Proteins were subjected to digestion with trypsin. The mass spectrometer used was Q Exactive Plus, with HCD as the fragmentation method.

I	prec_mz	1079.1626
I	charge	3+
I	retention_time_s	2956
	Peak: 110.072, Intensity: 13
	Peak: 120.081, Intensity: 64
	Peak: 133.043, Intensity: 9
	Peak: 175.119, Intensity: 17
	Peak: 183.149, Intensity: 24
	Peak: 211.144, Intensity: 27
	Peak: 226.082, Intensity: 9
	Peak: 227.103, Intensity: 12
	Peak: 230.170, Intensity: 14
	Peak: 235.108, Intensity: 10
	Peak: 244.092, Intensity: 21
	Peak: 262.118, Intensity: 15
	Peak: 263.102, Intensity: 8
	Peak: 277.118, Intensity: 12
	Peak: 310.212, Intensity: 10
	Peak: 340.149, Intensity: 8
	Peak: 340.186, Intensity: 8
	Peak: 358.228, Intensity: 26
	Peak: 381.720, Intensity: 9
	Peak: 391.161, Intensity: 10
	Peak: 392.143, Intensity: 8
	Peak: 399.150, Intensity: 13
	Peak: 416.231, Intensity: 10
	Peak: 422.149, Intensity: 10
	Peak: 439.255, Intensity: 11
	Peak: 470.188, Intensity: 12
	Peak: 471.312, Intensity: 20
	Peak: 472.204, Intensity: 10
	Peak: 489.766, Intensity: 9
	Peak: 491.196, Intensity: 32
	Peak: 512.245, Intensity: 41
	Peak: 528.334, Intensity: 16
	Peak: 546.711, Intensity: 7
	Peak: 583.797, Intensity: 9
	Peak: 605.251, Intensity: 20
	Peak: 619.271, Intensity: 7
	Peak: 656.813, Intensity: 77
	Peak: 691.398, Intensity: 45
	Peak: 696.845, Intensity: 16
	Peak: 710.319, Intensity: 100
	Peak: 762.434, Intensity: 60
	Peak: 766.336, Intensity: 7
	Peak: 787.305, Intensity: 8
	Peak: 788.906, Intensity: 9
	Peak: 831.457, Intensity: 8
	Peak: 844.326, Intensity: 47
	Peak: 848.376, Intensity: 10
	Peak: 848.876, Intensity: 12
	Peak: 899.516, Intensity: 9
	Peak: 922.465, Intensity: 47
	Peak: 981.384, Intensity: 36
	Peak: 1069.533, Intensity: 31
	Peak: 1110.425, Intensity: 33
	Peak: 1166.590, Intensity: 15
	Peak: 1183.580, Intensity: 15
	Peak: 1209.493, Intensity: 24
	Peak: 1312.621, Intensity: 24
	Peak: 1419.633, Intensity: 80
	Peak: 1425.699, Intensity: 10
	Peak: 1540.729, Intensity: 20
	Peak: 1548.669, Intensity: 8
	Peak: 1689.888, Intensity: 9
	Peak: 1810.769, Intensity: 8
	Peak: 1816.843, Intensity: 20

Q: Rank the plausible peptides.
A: [TMT6plex]-QLGYAC[Carbamidomethyl]FNELDFEPIVEHGC[Carbamidomethyl]DSYSR [confident, 99%]

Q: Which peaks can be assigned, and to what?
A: {"110.072": "immonium H", "120.081": "immonium F", "133.043": "immonium C(cam)", "175.119": "y1", "183.149": "int. PI-CO", "211.144": "int. PI", "226.082": "int. NE-H2O", "227.103": "int. EP", "230.170": "cleaved tag", "235.108": "int. YA", "244.092": "int. NE", "262.118": "int. FN", "263.102": "int. DF", "277.118": "int. FE", "310.212": "int. PIV", "340.186": "int. EPI", "358.228": "b1", "391.161": "int. FNE", "392.143": "int. DFE", "422.149": "int. C[Carbamidomethyl]FN", "439.255": "int. EPIV", "471.312": "b2", "472.204": "int. NELD", "491.196": "y8(2+)", "512.245": "y4", "528.334": "b3", "546.711": "y9-H2O(2+)", "605.251": "y10(2+)", "691.398": "b4", "710.319": "y12(2+)", "762.434": "b5", "787.305": "y6", "844.326": "y7", "848.376": "y14(2+)", "848.876": "y14(2+) 13C", "922.465": "b6", "981.384": "y8", "1069.533": "b7", "1110.425": "y9", "1183.580": "b8", "1209.493": "y10", "1312.621": "b9", "1419.633": "y12", "1425.699": "b10", "1540.729": "b11", "1548.669": "y13", "1810.769": "y15", "1816.843": "b13"}

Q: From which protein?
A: NADH-quinone oxidoreductase subunit D (DQK91_08940, A0A6P1ZI24), residues 228 to 252.

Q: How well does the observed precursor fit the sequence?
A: Referenced to the computed m/z of 1079.1603, the error is +2.2 ppm.